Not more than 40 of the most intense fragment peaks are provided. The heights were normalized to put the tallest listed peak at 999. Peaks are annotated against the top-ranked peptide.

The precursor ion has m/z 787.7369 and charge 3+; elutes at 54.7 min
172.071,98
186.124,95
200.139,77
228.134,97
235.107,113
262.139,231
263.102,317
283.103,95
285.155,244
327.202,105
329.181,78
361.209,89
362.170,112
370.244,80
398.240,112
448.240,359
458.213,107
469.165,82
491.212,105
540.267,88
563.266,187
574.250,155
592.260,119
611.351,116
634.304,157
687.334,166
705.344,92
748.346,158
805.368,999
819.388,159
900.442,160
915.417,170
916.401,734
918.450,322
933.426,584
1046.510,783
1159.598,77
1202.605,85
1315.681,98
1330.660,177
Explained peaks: {"172.071": "GN internal", "200.139": "IN-CO internal", "228.134": "IN internal", "235.107": "a2+", "262.139": "y2+", "263.102": "b2+", "285.155": "LGN internal", "327.202": "INV internal", "329.181": "TIN internal", "361.209": "y3+", "362.170": "b3+", "398.240": "LGNI internal", "448.240": "y4+", "458.213": "y9-H2O++", "491.212": "b4+", "563.266": "y5+", "574.250": "b5-H2O+", "592.260": "b5+", "634.304": "y6+", "687.334": "b6-H2O+", "705.344": "b6+", "748.346": "y7+", "805.368": "y8+", "819.388": "b7+", "900.442": "b8-H2O+", "915.417": "y9-H2O+", "916.401": "y9-NH3+", "918.450": "b8+", "933.426": "y9+", "1046.510": "y10+", "1159.598": "y11+", "1202.605": "b11+", "1315.681": "b12+", "1330.660": "y13+"}
Likeliest peptide: FDVETINVLGNIIQGNADSVDK
Conf.: 99%
Alternative assignments: n/a
PTMs: none | Elemental formula: C102H165N27O37 | Monoisotopic mass: 2360.1860 Da | Error: +1.2 ppm | Bonds covered: 18 of 21 | Protein: Larval serum protein 2 (Lsp2, Q24388) | Location: 345-366 | Order not shown by the fragments: F1-D2, G10-N11, D21-K22

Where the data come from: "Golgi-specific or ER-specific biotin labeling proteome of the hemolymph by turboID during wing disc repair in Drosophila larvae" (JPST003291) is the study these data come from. The sample derives from Drosophila melanogaster. Enzymatic digestion was performed using trypsin. Setup: Q Exactive, HCD.